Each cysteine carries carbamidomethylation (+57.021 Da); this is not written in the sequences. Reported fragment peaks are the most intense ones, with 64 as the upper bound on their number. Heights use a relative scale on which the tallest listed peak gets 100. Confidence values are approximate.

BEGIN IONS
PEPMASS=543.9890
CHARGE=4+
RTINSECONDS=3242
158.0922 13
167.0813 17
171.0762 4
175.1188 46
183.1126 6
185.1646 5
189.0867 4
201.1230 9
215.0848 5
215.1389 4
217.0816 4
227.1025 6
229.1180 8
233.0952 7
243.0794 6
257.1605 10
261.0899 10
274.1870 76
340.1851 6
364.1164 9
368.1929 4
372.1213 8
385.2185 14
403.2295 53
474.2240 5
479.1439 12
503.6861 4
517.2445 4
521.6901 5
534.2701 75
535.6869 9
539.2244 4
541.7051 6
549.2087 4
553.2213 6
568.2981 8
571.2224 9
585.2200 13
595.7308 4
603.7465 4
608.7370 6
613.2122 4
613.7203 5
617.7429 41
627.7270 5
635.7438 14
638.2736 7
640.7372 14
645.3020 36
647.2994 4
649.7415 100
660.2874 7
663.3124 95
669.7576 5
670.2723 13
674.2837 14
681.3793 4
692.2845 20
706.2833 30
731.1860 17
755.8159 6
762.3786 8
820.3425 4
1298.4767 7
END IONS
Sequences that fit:
1) TDM(+15.99)VDDPELVELVEMEVR, carrying a calcium ion in place of two protons (+37.947 Da) at an undetermined site (prob. 90%)
Source protein: Elongation factor Tu (tuf, B5Y989)
Assignments:
158.09: y1-NH3+
175.12: y1+
189.09: a2+
201.12: int VE-CO
217.08: b2+
227.10: int PE
229.12: int VE
233.10: int EM-CO
243.08: int EM-H2O
257.16: y2-NH3+
261.09: int EM
274.19: y2+
340.19: int PEL
364.12: b3+
385.22: y3-H2O+
403.23: y3+
517.24: y4-NH3+
534.27: y4+
568.30: int PELVE
645.30: y5-H2O+
663.31: y5+
681.38: int PELVEL
731.19: b6+
762.38: y6+
1298.48: b11+

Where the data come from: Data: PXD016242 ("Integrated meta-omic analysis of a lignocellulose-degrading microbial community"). Protein cleavage by trypsin. Fragment spectra were generated by HCD and measured on Q Exactive.